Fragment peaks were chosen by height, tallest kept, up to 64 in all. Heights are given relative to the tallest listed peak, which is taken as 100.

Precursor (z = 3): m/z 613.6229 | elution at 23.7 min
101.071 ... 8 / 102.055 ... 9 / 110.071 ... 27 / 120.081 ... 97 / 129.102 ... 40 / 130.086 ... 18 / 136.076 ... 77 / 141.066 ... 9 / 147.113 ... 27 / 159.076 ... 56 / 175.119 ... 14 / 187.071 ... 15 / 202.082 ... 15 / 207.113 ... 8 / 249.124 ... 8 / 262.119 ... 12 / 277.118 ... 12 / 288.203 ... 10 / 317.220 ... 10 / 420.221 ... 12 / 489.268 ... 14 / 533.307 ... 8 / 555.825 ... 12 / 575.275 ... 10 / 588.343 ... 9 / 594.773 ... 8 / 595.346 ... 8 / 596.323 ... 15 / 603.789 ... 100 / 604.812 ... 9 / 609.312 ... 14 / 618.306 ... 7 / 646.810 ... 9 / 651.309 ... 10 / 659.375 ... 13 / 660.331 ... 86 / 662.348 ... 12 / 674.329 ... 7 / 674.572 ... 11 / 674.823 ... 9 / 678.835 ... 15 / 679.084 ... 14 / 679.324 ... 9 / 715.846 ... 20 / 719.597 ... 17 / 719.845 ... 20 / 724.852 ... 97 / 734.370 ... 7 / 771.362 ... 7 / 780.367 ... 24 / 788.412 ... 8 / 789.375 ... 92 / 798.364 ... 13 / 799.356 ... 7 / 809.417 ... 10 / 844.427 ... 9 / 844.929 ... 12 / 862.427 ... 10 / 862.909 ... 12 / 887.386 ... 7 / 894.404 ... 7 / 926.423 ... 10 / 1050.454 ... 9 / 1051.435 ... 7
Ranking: {"GGFEEIGSREDELTGSR": "firm"}
Chemical formula: C75H119N23O31; Theoretical neutral mass: 1837.8442 Da; Precursor error: +1.4 ppm; Cleavages seen: 10 of 16; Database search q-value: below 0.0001; Source protein: GCN5-related N-acetyltransferase (Amuc_0469, B2UNT7); Organism: Akkermansia muciniphila; Order not fixed by the main ion series: S8-D11, T14-S16
Marked peaks:
* 603.79 = y11++
* 120.08 = imm F
* 724.85 = y13++
* 789.38 = y14++
* 660.33 = y12++
* 159.08 = int(TG)
* 715.85 = y13-H2O++
* 175.12 = y1
* 277.12 = int(FE)
* 420.22 = y4
* 862.91 = y15++
* 262.12 = b3
* 662.35 = y6
* 575.28 = y10++
* 102.06 = imm E
* 141.07 = int(TG-H2O)
* 533.31 = y5
* 249.12 = int(FE-CO)
Another precursor seems to contribute: DAYQDSRDAVDHAADRTADKAEAVGDAVK/5 at m/z 612.89, with y1 147.11, b2 187.07, y3 317.22, y5 489.27, y7 659.38, y8 788.41

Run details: Material from Akkermansia muciniphila ATCC BAA-835 was analysed. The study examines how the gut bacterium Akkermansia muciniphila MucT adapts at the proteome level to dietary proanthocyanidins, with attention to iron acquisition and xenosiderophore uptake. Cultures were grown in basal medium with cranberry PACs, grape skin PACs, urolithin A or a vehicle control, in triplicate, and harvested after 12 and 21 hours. Sample details: strain: MucT (ATCC BAA-835); material: cells; medium: basal medium; treatment: vehicle control; time: 21 h. The digest was prepared with trypsin. Acquisition details: instrument Orbitrap Exploris 480, fragmentation HCD.